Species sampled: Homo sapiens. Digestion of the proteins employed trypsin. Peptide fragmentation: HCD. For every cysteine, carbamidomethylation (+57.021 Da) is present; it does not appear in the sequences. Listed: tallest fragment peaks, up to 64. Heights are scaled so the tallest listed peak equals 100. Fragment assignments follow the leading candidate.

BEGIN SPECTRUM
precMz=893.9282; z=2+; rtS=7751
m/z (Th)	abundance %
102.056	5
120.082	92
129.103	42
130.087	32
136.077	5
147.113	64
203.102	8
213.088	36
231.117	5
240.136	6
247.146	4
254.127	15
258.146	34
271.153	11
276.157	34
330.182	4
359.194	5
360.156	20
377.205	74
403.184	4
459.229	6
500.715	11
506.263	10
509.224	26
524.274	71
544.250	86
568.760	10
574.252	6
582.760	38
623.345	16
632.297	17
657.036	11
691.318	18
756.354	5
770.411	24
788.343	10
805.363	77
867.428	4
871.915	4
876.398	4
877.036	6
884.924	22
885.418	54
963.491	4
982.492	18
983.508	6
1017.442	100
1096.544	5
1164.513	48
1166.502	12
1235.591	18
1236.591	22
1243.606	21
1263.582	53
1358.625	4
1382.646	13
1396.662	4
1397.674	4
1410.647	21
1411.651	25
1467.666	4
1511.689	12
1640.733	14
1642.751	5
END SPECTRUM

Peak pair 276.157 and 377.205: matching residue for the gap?
Observed difference: 101.048. Matching residue: threonine (T). Residue mass: 101.048.

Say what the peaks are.
1017.442,b9
120.082,Imm-F
544.250,b5
805.363,b7
377.205,y3
524.274,y4
147.113,y1
1263.582,b11
1164.513,b10
129.103,y1-H2O
582.760,b10^2
213.088,internal PD
258.146,y2-H2O
276.157,y2
130.087,y1-NH3
509.224,b9^2
1411.651,y12-H2O
770.411,y6
884.924,precursor-H2O^2
1236.591,a11 M+1
1243.606,y10
1410.647,b12
360.156,internal PDF
1235.591,a11
982.492,y8
691.318,b6
632.297,b11^2
623.345,y5
254.127,b2-NH3
1640.733,b14
1382.646,a12
1511.689,b13
500.715,b9-NH3^2
271.153,b2
506.263,y4-H2O
788.343,b7-NH3
459.229,internal PDFV
574.252,b10-NH3^2
359.194,y3-H2O
102.056,Imm-E
1096.544,y9
756.354,b13^2
1358.625,y11
867.428,y7-H2O
403.184,b7^2
247.146,internal FV

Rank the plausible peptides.
NRSADFNPDFVFTEK
ID confidence: 99%

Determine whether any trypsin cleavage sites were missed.
Uncut after R2; total 1.